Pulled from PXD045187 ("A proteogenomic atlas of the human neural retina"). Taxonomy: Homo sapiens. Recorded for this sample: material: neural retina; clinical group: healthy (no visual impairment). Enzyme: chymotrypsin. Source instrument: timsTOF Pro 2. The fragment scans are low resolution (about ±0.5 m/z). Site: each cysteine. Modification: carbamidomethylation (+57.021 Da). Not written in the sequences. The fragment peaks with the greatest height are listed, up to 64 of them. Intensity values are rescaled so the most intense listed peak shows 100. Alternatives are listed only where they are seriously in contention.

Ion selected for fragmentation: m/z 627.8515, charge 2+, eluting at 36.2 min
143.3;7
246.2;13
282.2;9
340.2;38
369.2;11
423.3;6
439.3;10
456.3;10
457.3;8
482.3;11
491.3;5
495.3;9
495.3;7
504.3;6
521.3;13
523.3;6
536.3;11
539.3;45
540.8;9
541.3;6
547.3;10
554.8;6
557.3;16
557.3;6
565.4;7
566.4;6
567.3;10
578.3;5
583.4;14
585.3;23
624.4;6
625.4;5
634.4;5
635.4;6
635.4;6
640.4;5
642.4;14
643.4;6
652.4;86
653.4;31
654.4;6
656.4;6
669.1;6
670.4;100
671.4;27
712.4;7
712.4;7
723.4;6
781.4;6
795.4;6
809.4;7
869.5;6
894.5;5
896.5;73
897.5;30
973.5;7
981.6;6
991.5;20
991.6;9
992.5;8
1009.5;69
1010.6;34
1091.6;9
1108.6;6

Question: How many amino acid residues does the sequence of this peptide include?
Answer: 12 residues in total.

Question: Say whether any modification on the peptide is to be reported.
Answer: The answer is no.

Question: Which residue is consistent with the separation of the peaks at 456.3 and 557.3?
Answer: For a gap of 101.0, the match is threonine (T), with residue mass 101.0.

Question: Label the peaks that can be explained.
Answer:
  246.2 y2
  369.2 b4
  439.3 b5-NH3
  456.3 b5
  539.3 b6-H2O
  557.3 b6
  567.3 y5-H2O
  585.3 y5
  642.4 a7
  652.4 b7-H2O
  653.4 b7-H2O iso1
  670.4 b7
  671.4 b7 iso1
  781.4 y7-H2O
  869.5 y8-NH3
  896.5 b9
  897.5 b9 iso1
  981.6 a10
  991.5 b10-H2O
  1009.5 b10
  1010.6 b10 iso1
  1108.6 b11

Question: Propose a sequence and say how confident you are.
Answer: SPIASTLPELVQ, almost certain